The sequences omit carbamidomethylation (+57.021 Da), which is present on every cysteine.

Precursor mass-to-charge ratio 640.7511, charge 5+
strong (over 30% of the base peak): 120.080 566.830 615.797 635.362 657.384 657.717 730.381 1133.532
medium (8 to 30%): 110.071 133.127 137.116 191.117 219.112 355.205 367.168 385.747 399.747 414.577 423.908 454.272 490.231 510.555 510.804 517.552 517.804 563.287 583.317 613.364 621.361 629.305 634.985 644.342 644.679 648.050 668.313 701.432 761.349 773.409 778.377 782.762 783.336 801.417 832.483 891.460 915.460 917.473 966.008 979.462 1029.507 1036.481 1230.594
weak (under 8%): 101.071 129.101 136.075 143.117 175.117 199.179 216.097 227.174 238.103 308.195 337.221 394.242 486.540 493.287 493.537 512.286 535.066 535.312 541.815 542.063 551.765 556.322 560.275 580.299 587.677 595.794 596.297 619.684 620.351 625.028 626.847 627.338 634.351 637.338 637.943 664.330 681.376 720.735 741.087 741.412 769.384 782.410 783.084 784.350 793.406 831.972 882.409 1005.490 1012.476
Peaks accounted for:
175.12,y1 +R
668.31,y5
783.34,y6 +D
882.41,y7 +V
979.46,y8 +P
490.23,y8 2+
1036.48,y9 +G
1133.53,y10 +P
1230.59,y11 +P
615.80,y11 2+
769.38,y14 2+ +PPL
917.47,y17 2+ +PAK
966.01,y18 2+ +P
644.34,y18 3+
566.83,b11 2+
635.36,b12 2+ +H
423.91,b12 3+
512.29,b15 3+ +PPA
831.97,b16 2+ +K
619.68,b18 3+ +PP
657.38,b19 3+ +L
741.09,b22 3+ +PPG
385.75,b7-H2O 2+
626.85,b12-NH3 2+
637.34,parent-NH3 5+
308.20,PLP internal
394.24,PPAK internal
101.07,immonium Q
110.07,immonium H
120.08,immonium F
644.68,y18 3+ isotope
657.72,b19 3+ isotope
Possible identities:
  RRPLPPASSLGHPPAKPPLPPGPVDMQSFR | fairly high
Chemical formula: C145H231N43O37S | Calculated monoisotopic mass: 3198.7237 Da | Precursor mass error: -1.4 ppm | Share of listed intensity explained: 47% | Protein: PML-RARA-regulated adapter molecule 1 (PRAM1, Q96QH2) | Order taken from the database: R1-G11, P14-A15, M26-F29

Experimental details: Organism: Homo sapiens. The digesting enzyme was trypsin. These are HCD spectra.